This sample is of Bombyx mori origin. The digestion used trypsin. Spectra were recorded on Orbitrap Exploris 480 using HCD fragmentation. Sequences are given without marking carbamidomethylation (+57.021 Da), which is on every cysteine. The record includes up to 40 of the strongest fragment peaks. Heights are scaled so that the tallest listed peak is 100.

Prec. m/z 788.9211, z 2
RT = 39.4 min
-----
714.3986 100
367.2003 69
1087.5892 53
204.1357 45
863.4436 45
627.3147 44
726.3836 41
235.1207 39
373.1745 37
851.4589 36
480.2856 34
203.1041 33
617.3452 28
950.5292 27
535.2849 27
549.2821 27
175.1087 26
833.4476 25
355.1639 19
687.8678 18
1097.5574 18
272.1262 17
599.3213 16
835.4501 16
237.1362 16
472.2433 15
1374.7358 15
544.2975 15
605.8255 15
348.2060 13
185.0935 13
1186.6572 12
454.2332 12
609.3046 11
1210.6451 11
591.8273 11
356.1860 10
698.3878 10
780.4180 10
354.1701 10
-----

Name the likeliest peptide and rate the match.
1. TTSTVHVHPHLYGK - confident, 99%

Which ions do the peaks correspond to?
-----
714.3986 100 [y6]
367.2003 69 [y3]
1087.5892 53 [y9]
204.1357 45 [y2]
863.4436 45 [b8]
627.3147 44 [b6]
726.3836 41 [b7]
235.1207 39 [int HP]
373.1745 37 [b4-H2O]
851.4589 36 [y7]
480.2856 34 [y4]
203.1041 33 [b2]
617.3452 28 [y5]
950.5292 27 [y8]
535.2849 27 [unknown]
549.2821 27 [b10 2+]
175.1087 26 [a2]
833.4476 25 [unknown]
355.1639 19 [unknown]
687.8678 18 [y12 2+]
1097.5574 18 [b10]
272.1262 17 [b3-H2O]
599.3213 16 [a6]
835.4501 16 [a8]
237.1362 16 [int VH]
472.2433 15 [b5-H2O]
1374.7358 15 [y12]
544.2975 15 [y9 2+]
605.8255 15 [b11 2+]
348.2060 13 [int PHL]
185.0935 13 [b2-H2O]
1186.6572 12 [y10]
454.2332 12 [unknown]
609.3046 11 [b6-H2O]
1210.6451 11 [b11]
591.8273 11 [unknown]
356.1860 10 [unknown]
698.3878 10 [a7]
780.4180 10 [unknown]
354.1701 10 [unknown]
-----

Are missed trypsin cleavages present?
No.